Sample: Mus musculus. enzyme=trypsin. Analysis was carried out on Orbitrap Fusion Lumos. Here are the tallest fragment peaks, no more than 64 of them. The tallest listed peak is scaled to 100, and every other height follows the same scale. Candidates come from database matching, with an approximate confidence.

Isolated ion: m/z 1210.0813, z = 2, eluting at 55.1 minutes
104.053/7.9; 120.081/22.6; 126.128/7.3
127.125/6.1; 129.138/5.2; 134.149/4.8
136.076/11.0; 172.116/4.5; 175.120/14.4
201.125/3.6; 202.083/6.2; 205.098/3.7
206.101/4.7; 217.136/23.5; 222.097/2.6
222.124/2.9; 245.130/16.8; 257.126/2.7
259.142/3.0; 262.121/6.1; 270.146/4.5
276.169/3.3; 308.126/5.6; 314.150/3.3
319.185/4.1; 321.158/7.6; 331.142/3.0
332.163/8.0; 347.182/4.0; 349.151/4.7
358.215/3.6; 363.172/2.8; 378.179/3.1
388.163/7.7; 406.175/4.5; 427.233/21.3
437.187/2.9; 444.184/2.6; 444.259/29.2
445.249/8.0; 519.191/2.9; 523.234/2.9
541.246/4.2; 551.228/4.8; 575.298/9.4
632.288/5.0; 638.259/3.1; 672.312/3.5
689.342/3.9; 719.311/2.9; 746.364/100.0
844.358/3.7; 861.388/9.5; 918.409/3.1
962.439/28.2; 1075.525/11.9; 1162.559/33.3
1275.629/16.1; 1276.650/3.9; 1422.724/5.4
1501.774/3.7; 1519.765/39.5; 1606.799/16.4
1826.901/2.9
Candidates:
#1 MLSGGFGYSPFLSITDGNMPATR: 99%
PTMs: none
Molecular formula: C107H163N27O33S2
Calculated monoisotopic mass: 2418.1348 Da
Error: +5.5 ppm
Intensity explained: 81%
Bond coverage: 17 of 22
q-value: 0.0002
From protein: Myeloid leukemia factor 2 (Mlf2, Q99KX1)
Location: 30-52
Species: Mus musculus
Neutral mass: 2418.148 Da
Matched peaks:
104.053/7.9 [imm. M]; 120.081/22.6 [imm. F]; 126.128/7.3 [?]
127.125/6.1 [?]; 129.138/5.2 [?]; 134.149/4.8 [?]
136.076/11.0 [imm. Y]; 172.116/4.5 [?]; 175.120/14.4 [y1]
201.125/3.6 [internal LS]; 202.083/6.2 [internal SGG]; 205.098/3.7 [internal GF]
206.101/4.7 [?]; 217.136/23.5 [a2]; 222.097/2.6 [?]
222.124/2.9 [?]; 245.130/16.8 [b2]; 257.126/2.7 [?]
259.142/3.0 [y2-NH3]; 262.121/6.1 [internal GGF]; 270.146/4.5 [internal PAT]
276.169/3.3 [y2]; 308.126/5.6 [internal GYS]; 314.150/3.3 [b3-H2O]
319.185/4.1 [?]; 321.158/7.6 [?]; 331.142/3.0 [?]
332.163/8.0 [b3]; 347.182/4.0 [?]; 349.151/4.7 [internal SGGF]
358.215/3.6 [internal PFL]; 363.172/2.8 [?]; 378.179/3.1 [?]
388.163/7.7 [?]; 406.175/4.5 [?]; 427.233/21.3 [y4-NH3]
437.187/2.9 [?]; 444.184/2.6 [?]; 444.259/29.2 [y4]
445.249/8.0 [internal SPFL]; 519.191/2.9 [?]; 523.234/2.9 [?]
541.246/4.2 [?]; 551.228/4.8 [?]; 575.298/9.4 [y5]
632.288/5.0 [b7-H2O]; 638.259/3.1 [?]; 672.312/3.5 [y6-NH3]
689.342/3.9 [y6]; 719.311/2.9 [?]; 746.364/100.0 [y7]
844.358/3.7 [y8-NH3]; 861.388/9.5 [y8]; 918.409/3.1 [?]
962.439/28.2 [y9]; 1075.525/11.9 [y10]; 1162.559/33.3 [y11]
1275.629/16.1 [y12]; 1276.650/3.9 [?]; 1422.724/5.4 [y13]
1501.774/3.7 [?]; 1519.765/39.5 [y14]; 1606.799/16.4 [y15]
1826.901/2.9 [y17]